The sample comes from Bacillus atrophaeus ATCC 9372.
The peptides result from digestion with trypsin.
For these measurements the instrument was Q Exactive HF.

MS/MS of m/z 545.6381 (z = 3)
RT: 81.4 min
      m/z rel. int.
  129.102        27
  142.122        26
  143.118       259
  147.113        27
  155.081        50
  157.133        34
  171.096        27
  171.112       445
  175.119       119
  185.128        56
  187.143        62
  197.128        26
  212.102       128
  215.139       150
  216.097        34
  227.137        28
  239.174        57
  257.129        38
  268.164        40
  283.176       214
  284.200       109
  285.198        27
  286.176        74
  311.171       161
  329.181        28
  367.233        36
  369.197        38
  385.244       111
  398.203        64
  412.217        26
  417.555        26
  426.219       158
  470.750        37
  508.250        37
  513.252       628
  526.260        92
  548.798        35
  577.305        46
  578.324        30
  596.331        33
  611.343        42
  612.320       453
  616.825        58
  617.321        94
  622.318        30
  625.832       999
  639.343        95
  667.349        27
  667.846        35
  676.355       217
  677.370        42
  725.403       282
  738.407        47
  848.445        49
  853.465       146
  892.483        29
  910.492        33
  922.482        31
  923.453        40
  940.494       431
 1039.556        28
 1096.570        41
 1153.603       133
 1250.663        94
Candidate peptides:
1. VALTPGGVSQLVSGGHR, secure
PTMs: none
Calculated mass: 1633.8900 Da
Mass error: +1.5 ppm
Share of listed intensity explained: 87%
Bonds covered: 14 of 16
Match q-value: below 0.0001
From protein: Alanine dehydrogenase (BATR1942_13785, A0ABM5M0W5)
Peak annotations:
mz,ion
143.12,a2
155.08,PG internal
157.13,AL-CO internal
171.11,b2
175.12,y1
185.13,AL internal
187.14,LT-CO internal
197.13,LT-H2O internal
212.10,PGG internal
215.14,LT internal
216.10,SQ internal
257.13,y5++
268.16,ALT-H2O internal
284.20,b3
286.18,ALT internal
311.17,PGGV internal
329.18,SQL internal
367.23,b4-H2O
369.20,y3
385.24,b4
398.20,PGGVS internal
426.22,y4
470.75,y9++
513.25,y5
526.26,PGGVSQ internal
548.80,y11++
577.31,y12++
578.32,b7-H2O
612.32,y6
616.83,y13-H2O++
617.32,y13-NH3++
625.83,y13++
667.35,y14-H2O++
667.85,y14-NH3++
676.36,y14++
725.40,y7
853.47,y8
892.48,b10-H2O
910.49,b10
922.48,y9-H2O
940.49,y9
1039.56,y10
1153.60,y12
1250.66,y13